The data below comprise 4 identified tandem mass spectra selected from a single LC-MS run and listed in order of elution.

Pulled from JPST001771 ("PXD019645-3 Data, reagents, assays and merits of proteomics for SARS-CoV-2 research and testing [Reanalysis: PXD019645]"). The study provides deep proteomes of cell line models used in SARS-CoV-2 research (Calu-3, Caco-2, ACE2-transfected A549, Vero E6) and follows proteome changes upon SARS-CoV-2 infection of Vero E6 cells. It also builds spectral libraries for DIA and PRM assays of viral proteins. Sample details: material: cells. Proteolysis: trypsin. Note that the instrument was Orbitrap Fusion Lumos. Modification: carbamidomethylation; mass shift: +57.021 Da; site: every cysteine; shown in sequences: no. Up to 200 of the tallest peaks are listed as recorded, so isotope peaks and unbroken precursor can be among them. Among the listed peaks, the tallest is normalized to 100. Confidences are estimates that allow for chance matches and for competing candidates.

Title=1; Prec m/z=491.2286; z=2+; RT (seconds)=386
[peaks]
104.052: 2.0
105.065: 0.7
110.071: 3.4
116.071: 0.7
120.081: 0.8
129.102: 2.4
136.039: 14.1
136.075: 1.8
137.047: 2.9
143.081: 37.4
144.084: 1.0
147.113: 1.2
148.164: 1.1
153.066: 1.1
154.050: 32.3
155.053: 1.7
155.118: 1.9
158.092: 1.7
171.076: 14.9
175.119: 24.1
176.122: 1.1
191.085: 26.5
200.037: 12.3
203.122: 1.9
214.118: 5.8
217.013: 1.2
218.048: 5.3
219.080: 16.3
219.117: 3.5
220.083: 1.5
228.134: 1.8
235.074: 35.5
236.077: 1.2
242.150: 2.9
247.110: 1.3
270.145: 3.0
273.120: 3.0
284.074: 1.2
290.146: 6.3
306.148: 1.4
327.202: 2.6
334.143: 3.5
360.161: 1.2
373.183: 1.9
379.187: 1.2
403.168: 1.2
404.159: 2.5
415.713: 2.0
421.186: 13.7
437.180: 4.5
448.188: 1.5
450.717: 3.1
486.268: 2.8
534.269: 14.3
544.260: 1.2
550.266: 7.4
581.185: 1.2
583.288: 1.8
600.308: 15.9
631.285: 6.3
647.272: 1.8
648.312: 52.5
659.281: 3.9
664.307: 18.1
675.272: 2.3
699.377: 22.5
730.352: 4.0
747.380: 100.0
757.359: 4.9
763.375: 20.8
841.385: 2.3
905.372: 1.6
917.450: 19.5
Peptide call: SM[Oxidation]VNLMDR
ID confidence: 0.99
Fragment annotation: Imm-M = 104.052, y1-NH3 = 158.092, b2-CH4SO = 171.076, y1 = 175.119, y1 13C = 176.122, internal VN = 214.118, internal M[Oxidation]V-CO = 219.117, internal NL = 228.134, b2 = 235.074, b2 13C = 236.077, internal M[Oxidation]V = 247.110, b3-CH4SO = 270.145, y2-NH3 = 273.120, y2 = 290.146, a3 = 306.148, internal VNL = 327.202, b3 = 334.143, internal LMD = 360.161, y3-NH3 = 404.159, y3 = 421.186, b4 = 448.188, y4 = 534.269, y5-NH3 = 631.285, y5 = 648.312, y6-NH3 = 730.352, y6 = 747.380

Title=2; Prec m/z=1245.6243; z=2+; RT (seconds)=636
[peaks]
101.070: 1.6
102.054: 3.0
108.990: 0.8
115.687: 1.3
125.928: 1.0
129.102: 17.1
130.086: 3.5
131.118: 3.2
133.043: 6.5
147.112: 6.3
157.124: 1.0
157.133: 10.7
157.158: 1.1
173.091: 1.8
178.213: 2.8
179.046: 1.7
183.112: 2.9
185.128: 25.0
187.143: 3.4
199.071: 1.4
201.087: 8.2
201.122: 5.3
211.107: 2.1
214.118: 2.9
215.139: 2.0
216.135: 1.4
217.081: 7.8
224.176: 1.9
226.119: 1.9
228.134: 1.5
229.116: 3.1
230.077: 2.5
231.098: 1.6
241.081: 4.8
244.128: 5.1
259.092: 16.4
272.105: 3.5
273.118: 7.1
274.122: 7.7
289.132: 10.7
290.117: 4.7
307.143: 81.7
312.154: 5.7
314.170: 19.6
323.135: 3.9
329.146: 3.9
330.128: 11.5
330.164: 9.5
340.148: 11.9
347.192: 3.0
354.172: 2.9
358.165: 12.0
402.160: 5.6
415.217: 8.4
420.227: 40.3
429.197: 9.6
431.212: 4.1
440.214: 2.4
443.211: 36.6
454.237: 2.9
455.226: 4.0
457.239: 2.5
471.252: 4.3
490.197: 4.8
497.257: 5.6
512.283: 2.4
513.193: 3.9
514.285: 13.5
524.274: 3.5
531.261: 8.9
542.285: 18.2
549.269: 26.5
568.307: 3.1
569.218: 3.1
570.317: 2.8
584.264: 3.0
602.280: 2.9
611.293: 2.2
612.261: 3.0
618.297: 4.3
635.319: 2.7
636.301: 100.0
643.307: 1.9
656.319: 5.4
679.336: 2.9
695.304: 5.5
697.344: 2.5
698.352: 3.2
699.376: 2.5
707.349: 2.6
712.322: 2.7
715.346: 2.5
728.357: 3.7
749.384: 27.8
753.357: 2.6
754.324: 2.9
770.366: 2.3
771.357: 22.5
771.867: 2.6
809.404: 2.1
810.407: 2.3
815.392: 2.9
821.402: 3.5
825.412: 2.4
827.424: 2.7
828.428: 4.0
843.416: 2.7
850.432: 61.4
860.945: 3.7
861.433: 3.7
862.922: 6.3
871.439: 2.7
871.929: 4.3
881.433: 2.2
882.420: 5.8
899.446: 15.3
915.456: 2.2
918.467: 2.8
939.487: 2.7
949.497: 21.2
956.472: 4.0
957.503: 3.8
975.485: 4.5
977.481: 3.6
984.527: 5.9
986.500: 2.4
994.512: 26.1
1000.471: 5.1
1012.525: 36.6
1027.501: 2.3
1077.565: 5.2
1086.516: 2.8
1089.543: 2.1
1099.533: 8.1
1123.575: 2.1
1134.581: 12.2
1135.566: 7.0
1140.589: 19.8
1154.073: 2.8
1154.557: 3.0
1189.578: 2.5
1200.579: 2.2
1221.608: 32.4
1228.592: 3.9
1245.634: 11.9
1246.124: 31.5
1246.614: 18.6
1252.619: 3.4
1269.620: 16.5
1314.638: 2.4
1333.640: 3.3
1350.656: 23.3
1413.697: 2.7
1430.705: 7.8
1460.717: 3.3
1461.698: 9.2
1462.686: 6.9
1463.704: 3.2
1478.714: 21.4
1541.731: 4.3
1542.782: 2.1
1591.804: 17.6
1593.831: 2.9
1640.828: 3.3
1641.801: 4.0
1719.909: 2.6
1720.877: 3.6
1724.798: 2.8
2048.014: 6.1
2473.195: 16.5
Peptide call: LAEEVNDKLQESGQVTISELCK
ID confidence: 0.99
Fragment annotation: Imm-Q = 101.070, Imm-E = 102.054, y1-H2O = 129.102, y1-NH3 = 130.086, Imm-C(cam) = 133.043, y1 = 147.112, a2 = 157.133, internal AE-CO = 173.091, internal VT-H2O = 183.112, b2 = 185.128, internal TI-CO = 187.143, internal ES-H2O = 199.071, internal AE = 201.087, internal VT = 201.122, internal EV-H2O = 211.107, internal VN = 214.118, internal TI = 215.139, internal DK-CO = 216.135, internal ES = 217.081, internal QV = 228.134, internal EV = 229.116, internal ND = 230.077, internal EE-CO = 231.098, internal EE-H2O = 241.081, internal DK = 244.128, internal EE = 259.092, internal SGQ = 273.118, internal LC = 274.122, y2-H2O = 289.132, y2-NH3 = 290.117, y2 = 307.143, internal ISE-H2O = 312.154, b3 = 314.170, internal VND = 329.146, internal AEE = 330.128, internal ISE = 330.164, internal QESG = 402.160, a4 = 415.217, y3 = 420.227, internal AEEV = 429.197, internal TISE = 431.212, b4 = 443.211, internal VNDK = 457.239, internal NDKL = 471.252, internal SELC = 490.197, a5 = 514.285, b5-H2O = 524.274, y4-H2O = 531.261, b5 = 542.285, y4 = 549.269, y5-H2O = 618.297, b11 2+ = 635.319, y5 = 636.301, b6 = 656.319, b13-H2O 2+ = 698.352, b13 2+ = 707.349, y6 = 749.384, b7-NH3 = 754.324, b7 = 771.357, y7 = 850.432, b16-NH3 2+ = 862.922, b16 2+ = 871.439, b8-H2O = 881.433, b8-NH3 = 882.420, b8 = 899.446, y8 = 949.497, b9-H2O = 994.512, b9 = 1012.525, b19-NH3 2+ = 1027.501, y9 = 1077.565, b10-NH3 = 1123.575, y10 = 1134.581, b10 = 1140.589, y11 = 1221.608, b11-NH3 = 1252.619, b11 = 1269.620, y12-NH3 = 1333.640, y12 = 1350.656, b13 = 1413.697, y13-H2O = 1460.717, y13-NH3 = 1461.698, y13 = 1478.714, b14 = 1541.731, y14 = 1591.804, b15 = 1640.828, y15 = 1719.909, b16-NH3 = 1724.798, y18 = 2048.014

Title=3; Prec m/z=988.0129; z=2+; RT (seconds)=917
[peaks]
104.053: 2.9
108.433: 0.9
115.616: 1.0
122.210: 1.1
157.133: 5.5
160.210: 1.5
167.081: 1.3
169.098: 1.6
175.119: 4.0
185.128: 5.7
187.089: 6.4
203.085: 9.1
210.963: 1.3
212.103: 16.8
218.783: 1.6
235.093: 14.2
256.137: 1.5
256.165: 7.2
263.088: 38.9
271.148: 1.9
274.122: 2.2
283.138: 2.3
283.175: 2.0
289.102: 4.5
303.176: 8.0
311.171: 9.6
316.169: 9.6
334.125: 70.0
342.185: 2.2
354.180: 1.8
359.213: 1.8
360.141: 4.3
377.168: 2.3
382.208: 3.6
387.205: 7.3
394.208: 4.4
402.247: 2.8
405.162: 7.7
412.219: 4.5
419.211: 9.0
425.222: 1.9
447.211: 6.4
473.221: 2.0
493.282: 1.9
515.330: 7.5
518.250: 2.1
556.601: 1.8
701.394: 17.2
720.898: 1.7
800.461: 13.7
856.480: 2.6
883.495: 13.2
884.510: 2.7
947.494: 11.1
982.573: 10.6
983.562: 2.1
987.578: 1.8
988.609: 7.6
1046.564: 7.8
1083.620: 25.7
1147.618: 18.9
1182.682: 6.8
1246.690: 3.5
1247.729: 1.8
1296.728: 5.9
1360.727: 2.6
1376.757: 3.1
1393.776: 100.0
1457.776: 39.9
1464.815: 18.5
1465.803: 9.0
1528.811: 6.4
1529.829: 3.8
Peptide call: MMAIAPNVTVM[Oxidation]VGELVGAR
ID confidence: 0.99
Fragment annotation: Imm-M = 104.053, internal AI-CO = 157.133, internal AP = 169.098, y1 = 175.119, internal AI = 185.128, internal MA = 203.085, internal PN = 212.103, a2 = 235.093, internal AIA = 256.165, b2 = 263.088, internal APN = 283.138, y3 = 303.176, internal PNV = 311.171, internal MAI = 316.169, b3 = 334.125, internal APNV = 382.208, internal MAIA = 387.205, y4 = 402.247, internal PNVT = 412.219, a4 = 419.211, b4 = 447.211, y5 = 515.330, b5 = 518.250, y7 = 701.394, y8 = 800.461, y9-CH4SO = 883.495, y9 = 947.494, y10-CH4SO = 982.573, y10 = 1046.564, y11-CH4SO = 1083.620, y11 = 1147.618, y12-CH4SO = 1182.682, y12 = 1246.690, y13-CH4SO = 1296.728, y13 = 1360.727, y14-CH4SO = 1393.776, y14 = 1457.776, y15-CH4SO = 1464.815, y15 = 1528.811

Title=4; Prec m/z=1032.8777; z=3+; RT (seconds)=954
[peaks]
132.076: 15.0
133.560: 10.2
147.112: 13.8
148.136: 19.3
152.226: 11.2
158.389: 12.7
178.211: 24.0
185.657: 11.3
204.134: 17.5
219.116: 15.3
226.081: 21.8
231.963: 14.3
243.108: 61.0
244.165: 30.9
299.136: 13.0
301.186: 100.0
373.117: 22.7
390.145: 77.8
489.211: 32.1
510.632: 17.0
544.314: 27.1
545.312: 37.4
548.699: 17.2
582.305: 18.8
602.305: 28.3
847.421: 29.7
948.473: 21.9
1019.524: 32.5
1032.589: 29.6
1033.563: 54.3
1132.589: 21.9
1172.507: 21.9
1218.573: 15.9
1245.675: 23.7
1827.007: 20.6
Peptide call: NQM[Oxidation]VLLQGGEALPFSHLILATGSTGPFPGK
ID confidence: 0.90
Fragment annotation: y1 = 147.112, y2 = 204.134, b2-NH3 = 226.081, b2 = 243.108, y3 = 301.186, b3-NH3 = 373.117, b3 = 390.145, b4 = 489.211, y5 = 545.312, internal PFSHL = 582.305, b5 = 602.305, y9 = 847.421, y10 = 948.473, y11 = 1019.524, y12 = 1132.589, y13 = 1245.675, y18 = 1827.007